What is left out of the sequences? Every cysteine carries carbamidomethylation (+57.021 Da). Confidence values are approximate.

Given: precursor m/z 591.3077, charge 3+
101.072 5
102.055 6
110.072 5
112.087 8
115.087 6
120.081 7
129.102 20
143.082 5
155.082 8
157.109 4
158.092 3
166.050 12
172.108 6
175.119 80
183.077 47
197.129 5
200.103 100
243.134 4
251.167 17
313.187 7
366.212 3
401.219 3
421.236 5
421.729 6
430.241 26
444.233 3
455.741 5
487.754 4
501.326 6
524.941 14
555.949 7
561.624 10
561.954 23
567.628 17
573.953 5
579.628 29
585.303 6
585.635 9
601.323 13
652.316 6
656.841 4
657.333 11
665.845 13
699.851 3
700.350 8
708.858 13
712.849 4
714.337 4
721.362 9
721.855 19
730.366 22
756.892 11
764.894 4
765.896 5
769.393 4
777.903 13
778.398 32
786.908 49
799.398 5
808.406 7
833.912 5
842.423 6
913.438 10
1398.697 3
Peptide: AQLEEARDQTEAVRR (firm)
Formula: C71H122N26O27 | Calculated monoisotopic mass: 1770.8973 Da | Share of listed intensity explained: 71% | Bond coverage: 10 of 14 | Observed mass: 1770.901 Da | Residues whose order the peaks leave open: A6-R7, T10-E11, A12-R14
Ions assigned:
101.072: Q immonium
102.055: E immonium
112.087: R-NH3 immonium
157.109: y1-H2O
158.092: y1-NH3
172.108: a2
175.119: y1
183.077: b2-NH3
200.103: b2
243.134: internal-LE
251.167: y4(2+)
313.187: b3
366.212: y6(2+)
421.236: y7-H2O(2+)
421.729: y7-NH3(2+)
430.241: y7(2+)
487.754: y8(2+)
501.326: y4
524.941: y13(3+)
567.628: y14(3+)
585.303: prec-H2O(3+)
585.635: prec-NH3(3+)
601.323: y10(2+)
656.841: y11-H2O(2+)
657.333: y11-NH3(2+)
665.845: y11(2+)
721.855: y12-NH3(2+)
730.366: y12(2+)
777.903: y13-H2O(2+)
778.398: y13-NH3(2+)
786.908: y13(2+)
799.398: b14(2+)
842.423: y14-NH3(2+)
913.438: b8

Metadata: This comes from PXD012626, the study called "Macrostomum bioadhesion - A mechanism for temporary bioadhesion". This one is from Macrostomum lignano. The study identifies the proteins behind temporary adhesion in the flatworm Macrostomum lignano. Adhesive footprints from intact and tail-amputated worms, deglycosylated tail tissue, and lectin PNA pull-downs with blocked-lectin controls were analysed by LC-MS/MS after digestion with different proteases. Conditions of this sample: strain: DV1. The digestion used trypsin. Data were collected with HCD fragmentation on Q Exactive.